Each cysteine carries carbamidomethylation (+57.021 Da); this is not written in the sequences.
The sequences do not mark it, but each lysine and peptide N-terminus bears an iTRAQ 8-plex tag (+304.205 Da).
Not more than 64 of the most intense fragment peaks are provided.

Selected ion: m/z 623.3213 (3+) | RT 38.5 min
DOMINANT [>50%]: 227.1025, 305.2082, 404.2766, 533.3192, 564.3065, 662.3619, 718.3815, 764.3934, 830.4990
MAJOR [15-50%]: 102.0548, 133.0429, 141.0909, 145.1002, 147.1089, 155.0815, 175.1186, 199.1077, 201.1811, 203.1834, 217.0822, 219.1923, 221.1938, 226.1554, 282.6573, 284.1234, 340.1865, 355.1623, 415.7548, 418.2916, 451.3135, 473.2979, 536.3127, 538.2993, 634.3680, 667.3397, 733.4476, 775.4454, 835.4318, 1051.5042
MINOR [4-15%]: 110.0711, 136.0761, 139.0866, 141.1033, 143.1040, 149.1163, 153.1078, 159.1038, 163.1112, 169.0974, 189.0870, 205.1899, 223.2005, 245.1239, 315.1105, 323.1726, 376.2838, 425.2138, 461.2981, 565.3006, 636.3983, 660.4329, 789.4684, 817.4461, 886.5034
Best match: VCPGVSEAPELYSR [0.99]
Calculated mass: 1866.9453 Da
Precursor error: -1.7 ppm
Explained intensity: 35%
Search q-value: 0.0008
Measured neutral mass: 1866.942 Da
Order not fixed by the main ion series: P3-G4, S6-E7, Y12-S13
Fragment ions: 102.0548 is imm E, 133.0429 is imm C(cam), 136.0761 is imm Y, 175.1186 is y1, 245.1239 is y2-NH3, 315.1105 is internal-CPG, 340.1865 is internal-PEL, 376.2838 is a1, 404.2766 is b1, 425.2138 is y3, 536.3127 is a2, 538.2993 is y4, 564.3065 is b2, 667.3397 is y5, 718.3815 is b4, 764.3934 is y6, 817.4461 is b5, 835.4318 is y7, 1051.5042 is y9

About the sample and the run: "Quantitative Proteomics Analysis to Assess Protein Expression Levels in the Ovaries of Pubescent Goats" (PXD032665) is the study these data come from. In terms of species, the sample is from Capra hircus. Recorded for this sample: strain: Anhui white goat; material: ovary; itraq mix: prepubertal and pubertal ovaries. Digestion enzyme: trypsin. Measurements were performed with Q Exactive HF as the instrument.